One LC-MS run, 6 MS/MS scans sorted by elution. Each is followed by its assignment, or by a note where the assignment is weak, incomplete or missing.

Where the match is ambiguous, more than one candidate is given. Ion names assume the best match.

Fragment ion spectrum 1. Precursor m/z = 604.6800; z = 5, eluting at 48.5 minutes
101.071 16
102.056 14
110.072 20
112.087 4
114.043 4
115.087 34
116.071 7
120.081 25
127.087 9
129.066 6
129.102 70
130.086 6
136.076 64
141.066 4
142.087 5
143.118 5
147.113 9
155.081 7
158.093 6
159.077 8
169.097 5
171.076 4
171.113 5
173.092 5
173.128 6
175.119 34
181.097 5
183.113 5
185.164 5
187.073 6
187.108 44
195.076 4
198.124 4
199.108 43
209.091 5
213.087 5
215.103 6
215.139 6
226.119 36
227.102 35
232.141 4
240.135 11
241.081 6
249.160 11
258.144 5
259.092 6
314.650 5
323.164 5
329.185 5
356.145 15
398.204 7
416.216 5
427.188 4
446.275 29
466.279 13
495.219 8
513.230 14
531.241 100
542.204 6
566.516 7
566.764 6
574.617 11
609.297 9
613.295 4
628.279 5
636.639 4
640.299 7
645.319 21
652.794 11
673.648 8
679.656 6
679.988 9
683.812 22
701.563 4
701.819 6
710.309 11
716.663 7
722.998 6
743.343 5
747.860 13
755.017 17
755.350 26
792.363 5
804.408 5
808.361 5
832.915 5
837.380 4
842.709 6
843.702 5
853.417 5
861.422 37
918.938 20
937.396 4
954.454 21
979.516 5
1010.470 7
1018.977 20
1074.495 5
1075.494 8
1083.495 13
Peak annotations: {"imm E": 102.056, "imm R-17": 112.087, "y1-17": 158.093, "y1": 175.119, "b2-18": 240.135, "b2": 258.144, "b6(2+)": 314.650, "b3": 329.185, "internal-Q[Deamidated]PE": 356.145, "b4-18": 398.204, "b4": 416.216, "y4": 446.275, "b5-18": 513.230, "b5": 531.241, "y15(3+)": 574.617, "y17(3+)": 636.639, "y10(2+)": 640.299, "y18(3+)": 679.656, "y18(3+)+i": 679.988, "y11(2+)": 683.812, "y12(2+)": 747.860, "y20(3+)": 755.017, "y20(3+)+i": 755.350, "y13(2+)": 804.408, "y7": 808.361, "y14(2+)": 832.915, "y15(2+)": 861.422, "y16(2+)": 918.938, "y8": 937.396, "y17(2+)": 954.454, "y18-17(2+)": 1010.470, "y18(2+)": 1018.977, "y19-18(2+)": 1074.495, "y9-18": 1075.494, "y19(2+)": 1083.495}
Putative IDs:
1) KEASDPQ[Deamidated]PEEADGGLKSWRESC[Carbamidomethyl]DSALR, 75%
2) KEASDPQPEEADGGLKSWRESC[Carbamidomethyl]DSALR at M+1, 25%
A deamidated peptide is hard to tell from a heavier isotope of the unmodified one.

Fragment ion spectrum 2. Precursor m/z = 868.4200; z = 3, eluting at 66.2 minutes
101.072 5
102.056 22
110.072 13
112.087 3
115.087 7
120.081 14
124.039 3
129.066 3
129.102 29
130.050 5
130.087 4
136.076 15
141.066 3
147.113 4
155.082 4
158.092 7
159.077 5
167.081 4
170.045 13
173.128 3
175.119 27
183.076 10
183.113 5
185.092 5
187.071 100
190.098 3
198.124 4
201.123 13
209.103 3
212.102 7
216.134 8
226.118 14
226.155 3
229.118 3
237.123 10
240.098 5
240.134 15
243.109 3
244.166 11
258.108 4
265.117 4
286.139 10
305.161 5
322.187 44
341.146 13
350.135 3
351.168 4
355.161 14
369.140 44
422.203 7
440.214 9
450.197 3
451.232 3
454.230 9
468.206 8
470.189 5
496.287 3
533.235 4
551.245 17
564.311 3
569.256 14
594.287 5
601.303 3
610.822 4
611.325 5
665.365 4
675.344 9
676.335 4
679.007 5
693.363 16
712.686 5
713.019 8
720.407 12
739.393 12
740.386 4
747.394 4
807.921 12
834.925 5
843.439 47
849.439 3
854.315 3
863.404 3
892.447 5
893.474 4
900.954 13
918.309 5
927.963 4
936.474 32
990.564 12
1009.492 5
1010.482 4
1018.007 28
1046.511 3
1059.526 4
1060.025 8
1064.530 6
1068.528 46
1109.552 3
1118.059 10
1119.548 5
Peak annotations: {"imm Q": 101.072, "imm E": 102.056, "imm H": 110.072, "imm R-17": 112.087, "imm F": 120.081, "internal-AG": 129.066, "imm Y": 136.076, "a2": 155.082, "y1-17": 158.092, "internal-GE-28": 159.077, "internal-VT-28": 173.128, "y1": 175.119, "b2": 183.076, "internal-VT-18": 183.113, "internal-GE": 187.071, "internal-VT": 201.123, "internal-AH": 209.103, "a3": 212.102, "y3(2+)": 226.118, "internal-EV": 229.118, "internal-TY-28": 237.123, "b3": 240.098, "internal-AGE": 258.108, "internal-TY": 265.117, "internal-GEV": 286.139, "y2-17": 305.161, "y2": 322.187, "a4": 341.146, "internal-YAD": 350.135, "b4": 369.140, "a5": 440.214, "b5-18": 450.197, "y3": 451.232, "b5": 468.206, "b6-18": 551.245, "y4": 564.311, "b6": 569.256, "y10(2+)": 610.822, "y10(2+)+i": 611.325, "y11(2+)": 675.344, "y6": 720.407, "y12(2+)": 739.393, "y13(2+)": 807.921, "y14-17(2+)": 834.925, "y14(2+)": 843.439, "y7": 849.439, "y15-17(2+)": 892.447, "y15(2+)": 900.954, "y16-17(2+)": 927.963, "y16(2+)": 936.474, "y17-17(2+)": 1009.492, "y17(2+)": 1018.007, "y18-18(2+)": 1059.526, "y18-18(2+)+i": 1060.025, "y9": 1064.530, "y18(2+)": 1068.528, "y19-17(2+)": 1109.552, "y19(2+)": 1118.059}
Putative IDs:
1) [Gln->pyro-Glu]-QAGEVTYADAHKERTNEGVIEFR, 99%
Error: -1.2 ppm

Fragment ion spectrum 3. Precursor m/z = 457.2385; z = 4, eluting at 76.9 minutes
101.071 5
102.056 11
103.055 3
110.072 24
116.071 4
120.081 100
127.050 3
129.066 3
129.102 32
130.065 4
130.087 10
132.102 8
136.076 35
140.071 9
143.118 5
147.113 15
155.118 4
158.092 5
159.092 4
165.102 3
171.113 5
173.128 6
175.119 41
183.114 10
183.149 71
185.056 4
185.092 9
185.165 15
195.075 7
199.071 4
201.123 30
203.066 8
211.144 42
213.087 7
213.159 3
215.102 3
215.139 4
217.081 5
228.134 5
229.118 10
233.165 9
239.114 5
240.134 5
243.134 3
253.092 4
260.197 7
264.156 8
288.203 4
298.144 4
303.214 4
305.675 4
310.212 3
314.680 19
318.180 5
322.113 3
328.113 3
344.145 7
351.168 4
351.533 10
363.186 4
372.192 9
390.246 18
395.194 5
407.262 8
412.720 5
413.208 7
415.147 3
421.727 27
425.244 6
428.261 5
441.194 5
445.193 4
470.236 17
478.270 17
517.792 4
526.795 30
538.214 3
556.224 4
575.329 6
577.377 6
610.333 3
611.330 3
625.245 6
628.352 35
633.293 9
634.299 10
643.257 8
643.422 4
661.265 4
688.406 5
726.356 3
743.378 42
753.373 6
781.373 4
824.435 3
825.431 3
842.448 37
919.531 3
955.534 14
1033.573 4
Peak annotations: {"a1": 102.056, "imm H": 110.072, "y1-17": 158.092, "y1": 175.119, "b2-18": 213.087, "y4(2+)": 264.156, "y2": 303.214, "y5-18(2+)": 305.675, "internal-PLV": 310.212, "y5(2+)": 314.680, "b3-18": 328.113, "internal-N[Deamidated]LD": 344.145, "y9(3+)": 351.533, "y6-18(2+)": 363.186, "y6(2+)": 372.192, "y3": 390.246, "y7-18(2+)": 412.720, "y7(2+)": 421.727, "b4-18": 441.194, "internal-TN[Deamidated]LD": 445.193, "y8(2+)": 478.270, "y9-18(2+)": 517.792, "y9(2+)": 526.795, "b5-18": 556.224, "y5-17": 611.330, "y5": 628.352, "b6-18": 643.257, "b6": 661.265, "y6-17": 726.356, "y6": 743.378, "y7-18": 824.435, "y7-18+i": 825.431, "y7": 842.448, "y8": 955.534}
Putative IDs:
1) ETN[Deamidated]LDSLPLVDTHSKR, 99%
Error: +1.7 ppm

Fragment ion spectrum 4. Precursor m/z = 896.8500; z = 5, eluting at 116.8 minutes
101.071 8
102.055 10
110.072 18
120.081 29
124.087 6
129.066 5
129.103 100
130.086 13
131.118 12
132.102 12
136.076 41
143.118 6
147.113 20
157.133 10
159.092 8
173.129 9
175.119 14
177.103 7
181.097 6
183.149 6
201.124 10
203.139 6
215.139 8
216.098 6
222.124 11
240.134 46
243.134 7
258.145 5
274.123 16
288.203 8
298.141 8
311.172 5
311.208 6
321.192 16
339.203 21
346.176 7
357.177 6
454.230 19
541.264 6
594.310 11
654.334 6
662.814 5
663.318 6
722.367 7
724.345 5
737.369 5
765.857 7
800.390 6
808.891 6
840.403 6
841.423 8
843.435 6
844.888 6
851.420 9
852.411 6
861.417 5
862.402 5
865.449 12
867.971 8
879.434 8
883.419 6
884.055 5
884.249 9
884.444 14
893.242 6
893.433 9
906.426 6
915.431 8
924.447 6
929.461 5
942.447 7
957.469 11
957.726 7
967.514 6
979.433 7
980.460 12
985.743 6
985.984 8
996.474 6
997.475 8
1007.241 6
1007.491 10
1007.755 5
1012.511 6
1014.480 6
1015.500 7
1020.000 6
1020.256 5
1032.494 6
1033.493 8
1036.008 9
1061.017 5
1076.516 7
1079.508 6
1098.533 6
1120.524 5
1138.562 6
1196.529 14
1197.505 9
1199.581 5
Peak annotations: {"imm Q": 101.071, "a1": 102.055, "y1-18": 129.103, "y1-17": 130.086, "y1": 147.113, "b2-18": 240.134, "b2": 258.145, "b3-18": 339.203, "internal-LEN": 357.177, "b4-18": 454.230, "b5-18": 541.264, "y6": 594.310, "y12(2+)": 662.814, "y12(2+)+i": 663.318, "y7": 722.367, "y8": 851.420, "prec-18(5+)": 893.242, "y9": 980.460, "y20(2+)": 1120.524, "y11": 1196.529}
Putative IDs:
1) Q[Deamidated]KVDSLLENLEKIEKEQSKQAVEMKNDKSEEEQSSSSVK, 35%
2) QKVDSLLEN[Deamidated]LEKIEKEQSKQAVEMKNDKSEEEQSSSSVK, 10%
3) QKVDSLLENLEKIEKEQ[Deamidated]SKQAVEMKNDKSEEEQSSSSVK, 5%
The fragments leave the site open.

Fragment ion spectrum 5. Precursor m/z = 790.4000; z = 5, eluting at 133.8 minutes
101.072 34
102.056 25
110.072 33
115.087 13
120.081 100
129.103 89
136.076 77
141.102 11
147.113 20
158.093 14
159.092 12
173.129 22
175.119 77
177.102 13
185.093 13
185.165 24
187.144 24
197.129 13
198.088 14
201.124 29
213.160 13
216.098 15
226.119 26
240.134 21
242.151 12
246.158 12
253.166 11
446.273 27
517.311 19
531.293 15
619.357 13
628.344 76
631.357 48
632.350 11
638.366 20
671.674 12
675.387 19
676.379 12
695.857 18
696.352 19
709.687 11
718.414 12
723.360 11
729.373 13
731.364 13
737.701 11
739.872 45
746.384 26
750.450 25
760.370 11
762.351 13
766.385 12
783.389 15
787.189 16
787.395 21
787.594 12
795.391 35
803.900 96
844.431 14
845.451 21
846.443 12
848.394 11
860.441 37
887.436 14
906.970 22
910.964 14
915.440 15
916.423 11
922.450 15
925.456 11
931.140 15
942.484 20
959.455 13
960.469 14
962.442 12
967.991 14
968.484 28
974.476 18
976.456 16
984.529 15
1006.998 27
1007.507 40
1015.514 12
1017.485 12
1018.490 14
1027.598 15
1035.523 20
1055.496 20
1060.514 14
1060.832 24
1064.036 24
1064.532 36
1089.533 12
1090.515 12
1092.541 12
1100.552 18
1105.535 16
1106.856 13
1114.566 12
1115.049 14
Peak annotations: {"imm Q": 101.072, "imm E": 102.056, "imm F": 120.081, "y1-17": 158.093, "y1": 175.119, "y2": 246.158, "b2-17": 253.166, "y4": 446.273, "y5": 517.311, "y6": 631.357, "b16(3+)": 671.674, "y12(2+)": 696.352, "b17(3+)": 709.687, "y13-17(2+)": 731.364, "y13(2+)": 739.872, "y7": 746.384, "b6-18": 750.450, "y14-17(2+)": 795.391, "y14(2+)": 803.900, "y8": 845.451, "y15(2+)": 860.441, "b14(2+)": 906.970, "y16(2+)": 910.964, "b15(2+)": 942.484, "y9": 960.469, "y17(2+)": 967.991, "y25(3+)": 974.476, "b16(2+)": 1006.998, "b16(2+)+i": 1007.507, "y26(3+)": 1017.485, "b17-17(2+)": 1055.496, "y27(3+)": 1060.514, "b17(2+)": 1064.036, "b17(2+)+i": 1064.532, "b18-18(2+)": 1105.535, "b18(2+)": 1114.566}
Putative IDs:
1) LREKLQEEMLQREEAENTLQSFRQDVDNASLAR at M+1, 85%

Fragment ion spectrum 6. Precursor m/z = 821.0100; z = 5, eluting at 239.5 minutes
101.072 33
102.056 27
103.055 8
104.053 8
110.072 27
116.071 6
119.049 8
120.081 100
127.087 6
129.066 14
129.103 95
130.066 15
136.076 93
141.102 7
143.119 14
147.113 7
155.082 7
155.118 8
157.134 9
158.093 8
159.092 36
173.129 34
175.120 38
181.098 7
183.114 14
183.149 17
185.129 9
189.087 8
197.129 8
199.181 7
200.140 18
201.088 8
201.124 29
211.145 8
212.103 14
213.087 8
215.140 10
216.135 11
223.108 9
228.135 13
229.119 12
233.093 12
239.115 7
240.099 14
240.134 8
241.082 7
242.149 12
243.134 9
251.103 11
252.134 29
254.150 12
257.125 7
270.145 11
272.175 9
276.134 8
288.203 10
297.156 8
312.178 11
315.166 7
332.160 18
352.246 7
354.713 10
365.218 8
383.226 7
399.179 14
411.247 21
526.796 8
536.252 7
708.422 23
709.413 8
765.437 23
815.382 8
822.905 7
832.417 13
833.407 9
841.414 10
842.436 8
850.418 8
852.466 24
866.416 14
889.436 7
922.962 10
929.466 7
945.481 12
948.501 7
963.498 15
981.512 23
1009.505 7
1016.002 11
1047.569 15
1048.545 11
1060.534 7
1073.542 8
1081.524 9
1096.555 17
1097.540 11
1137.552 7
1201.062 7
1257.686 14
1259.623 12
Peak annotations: {"imm Q": 101.072, "imm E": 102.056, "imm M": 104.053, "imm H": 110.072, "imm F": 120.081, "internal-GP-28": 127.087, "imm Y": 136.076, "internal-GP": 155.082, "internal-LA-28": 157.134, "y1-17": 158.093, "imm W": 159.092, "internal-SI-28": 173.129, "y1": 175.120, "internal-SI-18": 183.114, "internal-LA": 185.129, "internal-ST": 189.087, "internal-SI": 201.124, "internal-SK": 216.135, "a2": 223.108, "internal-IGG": 228.135, "b2-18": 233.093, "b2": 251.103, "internal-QQ": 257.125, "internal-FQ": 276.134, "y2": 312.178, "internal-IGGS": 315.166, "b3-18": 332.160, "y6(2+)": 354.713, "y7(2+)": 383.226, "y3": 411.247, "b4": 536.252, "y6": 708.422, "y7": 765.437, "y14(2+)": 822.905, "b8": 850.418, "y8": 852.466, "y15(2+)": 866.416, "y22(3+)": 889.436, "y16(2+)": 922.962, "b9-18": 945.481, "b9": 963.498, "y9": 981.512, "y17(2+)": 1016.002, "y18(2+)": 1081.524, "y10": 1096.555, "y20-17(2+)": 1201.062, "y11": 1259.623}
Putative IDs:
1) YSVWIGGSILASLSTFQQMWISKQEYDESGPSIVHR at M+1, 85%

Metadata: The material is from Homo sapiens. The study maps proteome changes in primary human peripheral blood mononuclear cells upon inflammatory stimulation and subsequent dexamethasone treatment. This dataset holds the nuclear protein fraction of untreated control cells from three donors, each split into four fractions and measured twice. Nuclear protein extracts of untreated PBMCs, split into four fractions, digested and analysed by LC-MS/MS on a Q Exactive high-resolution mass spectrometer. Sample details: material: peripheral blood mononuclear cells; treatment: untreated control; extract: nuclear proteins; method: Q Exactive LC-MS/MS. The proteins underwent trypsin digestion. Fragmentation method: HCD.